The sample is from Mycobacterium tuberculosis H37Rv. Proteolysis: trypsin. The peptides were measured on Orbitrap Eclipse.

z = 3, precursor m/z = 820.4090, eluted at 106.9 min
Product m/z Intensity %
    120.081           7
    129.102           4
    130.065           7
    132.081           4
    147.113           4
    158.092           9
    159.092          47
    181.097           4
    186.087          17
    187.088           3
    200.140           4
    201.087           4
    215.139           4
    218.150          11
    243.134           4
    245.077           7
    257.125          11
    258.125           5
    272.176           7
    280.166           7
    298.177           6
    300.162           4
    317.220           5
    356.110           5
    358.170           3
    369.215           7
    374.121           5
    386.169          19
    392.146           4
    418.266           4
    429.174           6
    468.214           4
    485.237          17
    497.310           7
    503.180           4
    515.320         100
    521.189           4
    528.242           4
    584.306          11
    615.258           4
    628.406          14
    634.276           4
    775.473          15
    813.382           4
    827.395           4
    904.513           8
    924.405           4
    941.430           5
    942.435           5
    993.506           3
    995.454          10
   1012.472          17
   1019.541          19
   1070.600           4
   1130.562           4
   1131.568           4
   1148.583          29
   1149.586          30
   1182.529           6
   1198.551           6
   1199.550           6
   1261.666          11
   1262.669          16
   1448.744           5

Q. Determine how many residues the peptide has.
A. Length: 22 residues.

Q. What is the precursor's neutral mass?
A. The value is 2458.205 Da, the product of (m/z − 1.00728) and 3.

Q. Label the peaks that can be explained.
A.
120.081 → imm F
129.102 → y(1)-H2O
147.113 → y(1)
158.092 → a(2)
159.092 → imm W
186.087 → b(2)
200.140 → y(2)-H2O
201.087 → int AE
215.139 → int IE-CO
218.150 → y(2)
243.134 → int IE
245.077 → int ED
257.125 → b(3)
258.125 → int AW
280.166 → int PTV-H2O
298.177 → int PTV
317.220 → y(3)
356.110 → int EDE-H2O
358.170 → a(4)
369.215 → int PTVA
374.121 → int EDE
386.169 → b(4)
392.146 → int DEF
418.266 → y(4)
429.174 → int NDQA
468.214 → b(5)-NH3
485.237 → b(5)
497.310 → y(5)-H2O
515.320 → y(5)
521.189 → int EDEF
584.306 → b(6)
628.406 → y(6)
775.473 → y(7)
813.382 → b(8)
904.513 → y(8)
924.405 → b(9)-NH3
941.430 → b(9)
942.435 → b(9) isotope
995.454 → b(10)-NH3
1012.472 → b(10)
1019.541 → y(9)
1131.568 → y(10)-NH3
1148.583 → y(10)
1149.586 → y(10) isotope
1198.551 → b(11)
1199.550 → b(11) isotope
1261.666 → y(11)
1262.669 → y(11) isotope

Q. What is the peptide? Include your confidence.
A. NAAEVVNDQAWIEDEFIPTVAK (prob. 99%)

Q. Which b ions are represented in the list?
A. b2, b3, b4, b5, b6, b8, b9, b10 and b11.

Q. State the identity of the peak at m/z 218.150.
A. The ion y(2) gives the peak at m/z 218.150; it corresponds to the last 2 residues (AK), charge 1+.